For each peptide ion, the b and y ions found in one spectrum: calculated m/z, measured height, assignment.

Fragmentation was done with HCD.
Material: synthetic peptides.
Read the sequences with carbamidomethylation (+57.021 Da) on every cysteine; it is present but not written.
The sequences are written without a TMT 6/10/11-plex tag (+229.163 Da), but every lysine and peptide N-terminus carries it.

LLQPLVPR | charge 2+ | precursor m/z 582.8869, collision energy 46
  175.119|25 "y1"
  272.172|35 "y2"
  343.254|46 "b1"
  371.240|5 "y3"
  456.338|51 "b2"
  484.324|3 "y4"
  581.377|20 "y5"
  584.397|100 "b3"
  681.450|6 "b4"
  709.436|5 "y6"
  794.534|11 "b5"
  822.520|10 "y7"

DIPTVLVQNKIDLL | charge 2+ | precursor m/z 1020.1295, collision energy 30
  345.197|39 "b1"
  458.281|76 "b2"
  555.334|3 "b3"
  656.382|6 "b4"
  755.450|14 "b5"
  783.985|22 "b10²⁺"
  791.492|5 "y12²⁺"
  830.555|3 "y5"
  840.527|27 "b11²⁺"
  848.035|3 "y13²⁺"
  868.534|13 "b6"
  898.040|100 "b12²⁺"
  944.598|7 "y6"
  954.582|37 "b13²⁺"
  967.603|11 "b7"
  1072.656|11 "y7"
  1095.661|4 "b8"
  1171.725|10 "y8"
  1209.704|2 "b9"
  1284.809|11 "y9"
  1383.877|3 "y10"
  1484.925|1 "y11"
  1581.978|30 "y12"
  1695.062|3 "y13"

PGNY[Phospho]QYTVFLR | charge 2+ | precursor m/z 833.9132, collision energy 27
  175.119|100 "y1"
  288.203|24 "y2"
  384.244|15 "b2"
  435.271|79 "y3"
  534.340|25 "y4"
  635.388|17 "y5"
  798.451|19 "y6"
  869.376|16 "b5"
  1032.439|13 "b6"
  1133.487|16 "b7"
  1232.555|44 "b8"
  1340.604|23 "y10"
  1379.623|22 "b9"
  1492.708|47 "b10"

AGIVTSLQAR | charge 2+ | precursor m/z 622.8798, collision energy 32
  175.119|86 "y1"
  246.156|11 "y2"
  301.207|66 "b1"
  358.229|38 "b2"
  374.215|13 "y3"
  471.313|77 "b3"
  487.299|10 "y4"
  570.381|60 "b4"
  574.331|17 "y5"
  671.429|42 "b5"
  675.378|43 "y6"
  758.461|82 "b6"
  774.447|62 "y7"
  871.545|51 "b7"
  887.531|24 "y8"
  944.552|100 "y9"
  999.604|61 "b8"
  1070.641|48 "b9"

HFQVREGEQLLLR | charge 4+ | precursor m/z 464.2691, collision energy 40
  175.119|100 "y1"
  184.118|10 "b1²⁺"
  288.203|54 "y2"
  299.847|1 "b5³⁺"
  321.682|11 "b3²⁺"
  361.868|1 "b7³⁺"
  367.229|67 "b1"
  371.216|3 "b4²⁺"
  401.287|73 "y3"
  404.882|3 "b8³⁺"
  449.266|7 "b5²⁺"
  513.788|5 "b6²⁺"
  514.298|19 "b2"
  514.371|27 "y4"
  542.298|16 "b7²⁺"
  557.322|4 "y9²⁺"
  606.820|56 "b8²⁺"
  642.356|10 "b3"
  670.849|19 "b9²⁺"
  727.391|2 "b10²⁺"
  741.424|6 "b4"
  744.420|3 "y12²⁺"
  828.494|4 "y7"
  897.526|2 "b5"
  957.536|4 "y8"
  1212.632|2 "b8"

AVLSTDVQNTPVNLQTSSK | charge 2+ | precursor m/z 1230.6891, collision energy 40
  301.207|84 "b1"
  376.276|25 "y1"
  400.276|87 "b2"
  463.308|23 "y2"
  513.360|48 "b3"
  550.340|25 "y3"
  600.392|28 "b4"
  651.387|31 "y4"
  701.440|10 "b5"
  779.446|18 "y5"
  816.466|100 "b6"
  892.530|15 "y6"
  915.535|21 "b7"
  1006.573|18 "y7"
  1043.593|18 "b8"
  1105.641|2 "y8"
  1157.636|17 "b9"
  1202.694|27 "y9"
  1258.684|8 "b10"
  1303.742|4 "y10"
  1417.785|2 "y11"
  1545.843|2 "y12"

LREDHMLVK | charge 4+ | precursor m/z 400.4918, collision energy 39
  250.181|1 "b2²⁺"
  294.166|2 "b5³⁺"
  314.703|2 "b3²⁺"
  343.254|1 "b1"
  372.216|100 "b4²⁺"
  376.276|37 "y1"
  440.746|42 "b5²⁺"
  475.344|23 "y2"
  506.266|7 "b6²⁺"
  588.428|4 "y3"
  743.425|3 "b4"
  880.484|2 "b5"

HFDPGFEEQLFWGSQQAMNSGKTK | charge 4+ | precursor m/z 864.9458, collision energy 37
  315.166|5 "b3²⁺"
  363.692|2 "b4²⁺"
  367.229|12 "b1"
  376.276|14 "y1"
  392.203|20 "b5²⁺"
  417.794|1 "y3²⁺"
  446.305|7 "y4²⁺"
  465.737|14 "b6²⁺"
  477.323|9 "y2"
  489.821|10 "y5²⁺"
  514.298|12 "b2"
  530.258|39 "b7²⁺"
  546.843|14 "y6²⁺"
  594.780|39 "b8²⁺"
  612.363|22 "y7²⁺"
  629.324|100 "b3"
  647.881|30 "y8²⁺"
  658.809|59 "b9²⁺"
  711.911|26 "y9²⁺"
  715.351|17 "b10²⁺"
  726.377|3 "b4"
  775.940|15 "y10²⁺"
  783.399|24 "b5"
  788.885|2 "b11²⁺"
  819.456|27 "y11²⁺"
  834.581|2 "y3"
  847.967|91 "y12²⁺"
  881.925|2 "b12²⁺"
  891.603|6 "y4"
  910.436|4 "b13²⁺"
  930.467|28 "b6"
  941.006|51 "y13²⁺"
  943.486|1 "y21³⁺"
  978.635|9 "y5"
  1014.540|30 "y14²⁺"
  1059.510|17 "b7"
  1071.083|7 "y15²⁺"
  1092.678|13 "y6"
  1188.552|20 "b8"
  1223.718|11 "y7"
  1294.755|10 "y8"
  1316.611|11 "b9"
  1422.814|3 "y9"
  1429.695|6 "b10"
  1576.763|3 "b11"

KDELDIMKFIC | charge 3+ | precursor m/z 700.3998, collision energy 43
  179.048|15 "y1"
  292.133|4 "y2"
  294.218|3 "b1²⁺"
  351.731|39 "b2²⁺"
  416.252|24 "b3²⁺"
  472.794|5 "b4²⁺"
  530.308|100 "b5²⁺"
  586.850|19 "b6²⁺"
  587.428|3 "b1"
  652.370|10 "b7²⁺"
  702.455|6 "b2"
  796.459|8 "y4"
  830.999|2 "b8²⁺"
  831.498|6 "b3"
  927.499|6 "y5"
  944.582|2 "b4"
  1040.583|5 "y6"
  1059.609|16 "b5"
  1155.610|3 "y7"
  1172.693|4 "b6"
  1303.733|2 "b7"

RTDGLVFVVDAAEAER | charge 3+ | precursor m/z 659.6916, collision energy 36
  175.119|37 "y1"
  244.163|1 "b2²⁺"
  301.677|46 "b3²⁺"
  304.162|3 "y2"
  330.187|13 "b4²⁺"
  375.199|16 "y3"
  386.729|27 "b5²⁺"
  436.264|75 "b6²⁺"
  504.241|10 "y4"
  509.798|100 "b7²⁺"
  559.332|51 "b8²⁺"
  575.278|22 "y5"
  602.346|12 "b3"
  608.866|14 "b9²⁺"
  646.315|69 "y6"
  666.380|42 "b10²⁺"
  701.898|14 "b11²⁺"
  737.417|7 "b12²⁺"
  761.342|80 "y7"
  772.451|25 "b5"
  801.938|8 "b13²⁺"
  860.411|87 "y8"
  871.520|35 "b6"
  959.479|40 "y9"
  1018.588|37 "b7"
  1106.548|30 "y10"
  1117.657|13 "b8"
  1205.616|6 "y11"
  1375.722|10 "y13"